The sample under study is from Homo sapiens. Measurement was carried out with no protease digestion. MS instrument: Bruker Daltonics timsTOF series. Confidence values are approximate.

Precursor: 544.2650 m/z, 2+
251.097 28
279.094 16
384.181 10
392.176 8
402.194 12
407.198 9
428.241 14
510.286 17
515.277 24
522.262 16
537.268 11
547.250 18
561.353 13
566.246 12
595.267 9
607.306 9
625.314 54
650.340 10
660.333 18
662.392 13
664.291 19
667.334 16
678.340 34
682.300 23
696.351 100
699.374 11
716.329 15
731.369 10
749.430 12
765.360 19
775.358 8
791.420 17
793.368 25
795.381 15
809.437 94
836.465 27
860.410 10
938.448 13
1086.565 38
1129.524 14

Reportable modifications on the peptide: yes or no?
None.

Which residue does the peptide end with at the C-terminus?
Leucine or isoleucine [L/I].

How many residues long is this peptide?
9 residues in total.

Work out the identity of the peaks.
y4 = 510.286, y5 = 625.314, y6 = 696.351, y7 = 809.437, b2 = 279.094, b3 = 392.176, b7 = 793.368, y5-H2O = 607.306, y6-H2O = 678.340, y7-H2O = 791.420, b7-H2O = 775.358, a2 = 251.097, internal ADKS = 402.194, internal LADK = 428.241

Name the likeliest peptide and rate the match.
DYLADKSYI
Conf.: 0.99

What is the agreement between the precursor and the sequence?
Calculated m/z 544.2689 implies an error of -7.3 ppm.